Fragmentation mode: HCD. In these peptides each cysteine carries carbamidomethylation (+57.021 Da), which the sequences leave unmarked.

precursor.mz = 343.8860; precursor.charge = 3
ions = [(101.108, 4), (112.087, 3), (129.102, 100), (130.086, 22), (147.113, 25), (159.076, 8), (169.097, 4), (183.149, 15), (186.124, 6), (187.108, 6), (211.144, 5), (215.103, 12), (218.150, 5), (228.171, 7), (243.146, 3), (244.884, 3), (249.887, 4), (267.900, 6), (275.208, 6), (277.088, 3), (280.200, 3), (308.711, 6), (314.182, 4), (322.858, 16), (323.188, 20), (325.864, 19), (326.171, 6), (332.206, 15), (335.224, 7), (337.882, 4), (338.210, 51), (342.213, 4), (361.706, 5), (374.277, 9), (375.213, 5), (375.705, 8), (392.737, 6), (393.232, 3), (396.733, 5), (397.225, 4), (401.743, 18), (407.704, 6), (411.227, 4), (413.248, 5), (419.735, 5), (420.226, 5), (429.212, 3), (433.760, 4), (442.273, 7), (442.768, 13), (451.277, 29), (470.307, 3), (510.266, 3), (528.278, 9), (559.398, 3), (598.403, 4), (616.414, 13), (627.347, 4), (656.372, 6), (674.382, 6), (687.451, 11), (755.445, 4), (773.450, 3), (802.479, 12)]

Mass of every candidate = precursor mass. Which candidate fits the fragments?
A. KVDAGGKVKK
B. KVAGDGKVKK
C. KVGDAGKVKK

Candidate A: KVDAGGKVKK.

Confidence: confident, 99%
Peak annotations: 129.102 y1-H2O; 338.210 precursor-NH3^3+; 451.277 y9^2+; 147.113 y1; 130.086 y1-NH3; 401.743 y8^2+; 442.768 y9-NH3^2+; 616.414 y6; 215.103 VD internal; 802.479 y8; 687.451 y7; 374.277 y3; 528.278 b6; 442.273 b9^2+; 228.171 b2; 392.737 y8-H2O^2+; 326.171 b3-NH3; 187.108 VD-CO internal; 186.124 GK internal; 308.711 y6^2+; 275.208 y2; 656.372 b7; 211.144 b2-NH3; 755.445 b8; 337.882 precursor-H2O^3+; 342.213 GGKV internal; 314.182 AGGK internal; 433.760 b9-NH3^2+; 101.108 a1; 393.232 y8-NH3^2+; 280.200 y5^2+; 559.398 y5; 510.266 b6-H2O; 243.146 GGK internal